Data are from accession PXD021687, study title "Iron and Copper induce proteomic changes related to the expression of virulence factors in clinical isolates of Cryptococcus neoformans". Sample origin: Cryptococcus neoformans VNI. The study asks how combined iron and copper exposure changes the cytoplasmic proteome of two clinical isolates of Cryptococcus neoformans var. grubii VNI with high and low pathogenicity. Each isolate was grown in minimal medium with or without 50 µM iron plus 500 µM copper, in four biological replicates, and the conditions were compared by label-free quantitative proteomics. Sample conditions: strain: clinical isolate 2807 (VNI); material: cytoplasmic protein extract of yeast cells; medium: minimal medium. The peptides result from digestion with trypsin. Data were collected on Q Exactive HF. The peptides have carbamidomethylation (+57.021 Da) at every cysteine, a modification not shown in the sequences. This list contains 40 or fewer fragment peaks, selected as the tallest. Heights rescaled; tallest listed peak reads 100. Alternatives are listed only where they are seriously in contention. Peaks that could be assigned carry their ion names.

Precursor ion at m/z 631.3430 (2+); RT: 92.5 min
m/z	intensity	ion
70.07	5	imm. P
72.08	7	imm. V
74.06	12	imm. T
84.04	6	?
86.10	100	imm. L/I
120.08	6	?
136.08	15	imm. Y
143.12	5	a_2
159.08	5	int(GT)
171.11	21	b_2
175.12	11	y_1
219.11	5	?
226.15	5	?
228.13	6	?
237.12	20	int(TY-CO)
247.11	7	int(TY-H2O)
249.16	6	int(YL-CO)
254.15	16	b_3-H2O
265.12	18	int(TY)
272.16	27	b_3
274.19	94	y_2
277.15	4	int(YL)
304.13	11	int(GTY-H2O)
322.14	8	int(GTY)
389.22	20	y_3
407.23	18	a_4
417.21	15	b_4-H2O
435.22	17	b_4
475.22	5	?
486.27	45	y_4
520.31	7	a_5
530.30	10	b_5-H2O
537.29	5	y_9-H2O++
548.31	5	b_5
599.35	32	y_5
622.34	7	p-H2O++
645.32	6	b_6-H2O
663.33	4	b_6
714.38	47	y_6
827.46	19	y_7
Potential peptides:
1) IGTYLDLPDVR - 99%
Modified residues: none
Chemical formula: C57H92N14O18
Precursor error: +0.0 ppm
Intensity explained: 95%
Backbone bonds with an ion: 9 of 10
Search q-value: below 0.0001
From protein: Carboxypeptidase (CNAG_01879, J9W1U6)
Residues: 373-383
Organism: Cryptococcus neoformans
Measured neutral mass: 1260.671 Da
Residues whose order the peaks leave open: I1-G2